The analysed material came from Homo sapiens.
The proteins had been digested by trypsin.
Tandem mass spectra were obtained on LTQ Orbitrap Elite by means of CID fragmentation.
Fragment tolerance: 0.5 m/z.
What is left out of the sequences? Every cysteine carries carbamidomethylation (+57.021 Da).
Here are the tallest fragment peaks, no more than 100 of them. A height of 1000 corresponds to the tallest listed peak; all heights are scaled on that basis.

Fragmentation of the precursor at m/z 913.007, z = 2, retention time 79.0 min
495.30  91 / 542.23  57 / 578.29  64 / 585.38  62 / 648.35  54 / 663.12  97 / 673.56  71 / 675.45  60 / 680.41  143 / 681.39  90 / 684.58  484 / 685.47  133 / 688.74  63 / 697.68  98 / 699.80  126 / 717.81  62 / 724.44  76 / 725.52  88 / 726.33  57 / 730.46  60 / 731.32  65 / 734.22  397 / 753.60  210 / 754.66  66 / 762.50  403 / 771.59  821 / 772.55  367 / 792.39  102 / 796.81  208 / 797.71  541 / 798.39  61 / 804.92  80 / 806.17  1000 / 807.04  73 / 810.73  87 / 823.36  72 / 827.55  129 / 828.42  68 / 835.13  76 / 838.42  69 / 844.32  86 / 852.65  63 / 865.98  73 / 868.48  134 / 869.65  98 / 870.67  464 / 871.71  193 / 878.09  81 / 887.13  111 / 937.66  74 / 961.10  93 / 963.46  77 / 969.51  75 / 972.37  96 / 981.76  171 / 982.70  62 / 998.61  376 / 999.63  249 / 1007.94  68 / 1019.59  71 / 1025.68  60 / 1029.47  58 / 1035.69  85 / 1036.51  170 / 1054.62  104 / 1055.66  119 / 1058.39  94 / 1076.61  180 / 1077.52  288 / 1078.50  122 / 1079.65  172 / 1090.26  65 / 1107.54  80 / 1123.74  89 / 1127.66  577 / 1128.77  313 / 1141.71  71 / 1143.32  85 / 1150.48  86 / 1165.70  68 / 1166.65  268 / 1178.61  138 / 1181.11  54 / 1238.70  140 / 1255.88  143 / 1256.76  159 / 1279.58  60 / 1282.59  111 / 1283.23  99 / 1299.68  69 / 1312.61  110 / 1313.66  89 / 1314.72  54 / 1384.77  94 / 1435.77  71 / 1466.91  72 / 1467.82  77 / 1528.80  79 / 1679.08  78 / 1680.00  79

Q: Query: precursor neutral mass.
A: Subtract 1.00728 from the m/z and multiply the result by 2: 1823.999 Da.

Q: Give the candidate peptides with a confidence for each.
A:
#1 LTSGPNQEQVSPLTLLK	very high, 99%

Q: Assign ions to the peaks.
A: {"680.41": "b7-H2O+", "684.58": "y6+", "685.47": "y6+ iso1", "734.22": "y13++", "753.60": "y7-H2O+ or y14-H2O++", "762.50": "y14++", "771.59": "y7+", "772.55": "y7+ iso1", "806.17": "y15++", "827.55": "b8+", "828.42": "b8+ iso1", "852.65": "y8-H2O+", "870.67": "y8+", "871.71": "y8+ iso1", "937.66": "b9-H2O+", "998.61": "y9+", "999.63": "y9+ iso1", "1036.51": "b10-H2O+", "1054.62": "b10+", "1127.66": "y10+", "1128.77": "y10+ iso1", "1141.71": "b11+", "1238.70": "b12+", "1255.88": "y11+", "1435.77": "b14-NH3+", "1466.91": "y13+", "1467.82": "y13+ iso1", "1679.08": "b16+", "1680.00": "b16+ iso1"}

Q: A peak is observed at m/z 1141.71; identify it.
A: m/z: 1141.71 | Ion: b11+ | Description: the first 11 residues (LTSGPNQEQVS), charge 1+